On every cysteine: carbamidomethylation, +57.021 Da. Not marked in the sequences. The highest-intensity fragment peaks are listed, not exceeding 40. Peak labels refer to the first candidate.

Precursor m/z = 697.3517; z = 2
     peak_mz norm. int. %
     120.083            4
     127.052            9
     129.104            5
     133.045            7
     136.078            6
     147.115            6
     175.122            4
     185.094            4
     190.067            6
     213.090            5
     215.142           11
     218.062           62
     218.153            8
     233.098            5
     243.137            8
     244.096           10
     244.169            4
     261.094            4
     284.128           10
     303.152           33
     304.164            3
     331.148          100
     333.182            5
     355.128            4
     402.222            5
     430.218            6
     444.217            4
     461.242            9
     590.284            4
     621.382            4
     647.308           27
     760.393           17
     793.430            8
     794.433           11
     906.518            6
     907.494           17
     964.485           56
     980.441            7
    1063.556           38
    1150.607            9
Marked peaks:
147.12	y1
218.15	y2
333.18	y3
461.24	y4
590.28	y5
647.31	y6
760.39	y7
964.49	y9
1063.56	y10
218.06	b2
331.15	b3
430.22	b4
129.10	y1-H2O
444.22	y4-NH3
133.05	a1
190.07	a2
303.15	a3
402.22	a4
244.10	internal QD
120.08	Imm-F
Suggested sequence: CGIVGFIGEQDAK [0.99]
Molecular formula: C60H96N16O20S
Calculated monoisotopic mass: 1392.6708 Da
Precursor error: +13.0 ppm
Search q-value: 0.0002
Observed mass: 1392.689 Da
Stretches of unproven order: C1-G2, G5-F6

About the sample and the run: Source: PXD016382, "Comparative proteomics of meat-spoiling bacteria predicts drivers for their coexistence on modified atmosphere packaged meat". Experimental condition: material: bacterial cells; medium: meat simulation medium; time: exponential growth phase. Enzyme: trypsin. The fragmentation method was HCD, and the measurements were made on Q Exactive HF-X.